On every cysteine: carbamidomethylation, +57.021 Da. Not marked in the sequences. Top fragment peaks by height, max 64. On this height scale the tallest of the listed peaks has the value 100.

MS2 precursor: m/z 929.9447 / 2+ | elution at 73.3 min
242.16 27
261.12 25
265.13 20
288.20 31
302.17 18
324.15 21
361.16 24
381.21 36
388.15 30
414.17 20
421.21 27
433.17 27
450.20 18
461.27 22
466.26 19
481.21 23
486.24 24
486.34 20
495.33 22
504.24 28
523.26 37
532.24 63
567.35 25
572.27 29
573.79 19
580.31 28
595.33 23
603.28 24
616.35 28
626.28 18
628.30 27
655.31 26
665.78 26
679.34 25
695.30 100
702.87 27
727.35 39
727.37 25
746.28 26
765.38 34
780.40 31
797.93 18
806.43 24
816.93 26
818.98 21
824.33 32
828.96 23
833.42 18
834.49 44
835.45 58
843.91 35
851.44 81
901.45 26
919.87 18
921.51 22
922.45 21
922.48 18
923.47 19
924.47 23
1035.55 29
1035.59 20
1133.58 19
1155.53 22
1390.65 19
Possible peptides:
1. GDPYVYEIAATSQAVM(+15.99)K 99%
Mods: oxidation on M16; Elemental formula: C82H127N19O28S; Calculated monoisotopic mass: 1857.8819 Da; Error: -3.8 ppm; Intensity explained: 33%; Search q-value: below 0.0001; Taxon: Schizosaccharomyces pombe; Order taken from the database: P3-Y4, S12-K17
Fragment annotation:
242.16 27 ?
261.12 25 ?
265.13 20 ?
288.20 31 ?
302.17 18 ?
324.15 21 ?
361.16 24 ?
381.21 36 ?
388.15 30 ?
414.17 20 ?
421.21 27 ?
433.17 27 b4
450.20 18 ?
461.27 22 ?
466.26 19 ?
481.21 23 ?
486.24 24 ?
486.34 20 ?
495.33 22 ?
504.24 28 ?
523.26 37 internal PYVY
532.24 63 b5
567.35 25 ?
572.27 29 ?
573.79 19 y11-H2O(2+)
580.31 28 ?
595.33 23 ?
603.28 24 ?
616.35 28 ?
626.28 18 ?
628.30 27 ?
655.31 26 ?
665.78 26 ?
679.34 25 y6
695.30 100 b6
702.87 27 ?
727.35 39 ?
727.37 25 ?
746.28 26 ?
765.38 34 internal PYVYEI
780.40 31 y7
797.93 18 ?
806.43 24 ?
816.93 26 ?
818.98 21 ?
824.33 32 ?
828.96 23 ?
833.42 18 y8-H2O
834.49 44 ?
835.45 58 ?
843.91 35 y15(2+)
851.44 81 y8
901.45 26 y16(2+)
919.87 18 ?
921.51 22 ?
922.45 21 ?
922.48 18 y9
923.47 19 y9 M+1
924.47 23 y9 M+2
1035.55 29 y10
1035.59 20 ?
1133.58 19 ?
1155.53 22 ?
1390.65 19 ?

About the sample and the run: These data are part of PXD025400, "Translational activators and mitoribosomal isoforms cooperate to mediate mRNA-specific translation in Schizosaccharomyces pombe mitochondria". The sample was prepared from Schizosaccharomyces pombe 927. Experimental condition: material: mitochondria; extract: anti-cMyc immunoprecipitate. The enzyme used for digestion was trypsin. What were the spectra measured on? timsTOF Pro.